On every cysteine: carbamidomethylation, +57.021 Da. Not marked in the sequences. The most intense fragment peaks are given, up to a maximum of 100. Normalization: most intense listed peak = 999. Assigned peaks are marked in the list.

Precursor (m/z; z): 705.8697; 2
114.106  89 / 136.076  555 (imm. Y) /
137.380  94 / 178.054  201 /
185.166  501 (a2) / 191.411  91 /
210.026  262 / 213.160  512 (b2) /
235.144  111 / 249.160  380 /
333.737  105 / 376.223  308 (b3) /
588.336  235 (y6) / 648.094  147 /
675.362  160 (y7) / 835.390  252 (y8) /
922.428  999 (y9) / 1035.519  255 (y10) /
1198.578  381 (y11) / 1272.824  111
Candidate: LVYISCSPSSAVK
Confidence in the match: 99%
Elemental formula: C62H103N15O20S
Calculated mass: 1409.7225 Da
Precursor mass error: +1.7 ppm
Share of listed intensity explained: 72%
Bonds covered: 6 of 12
Precursor neutral mass: 1409.725 Da
Residues the ladder does not order: L1-V2, P8-K13

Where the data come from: The sample was digested using trypsin. Peptides were fragmented with HCD and the spectra were recorded on Q Exactive.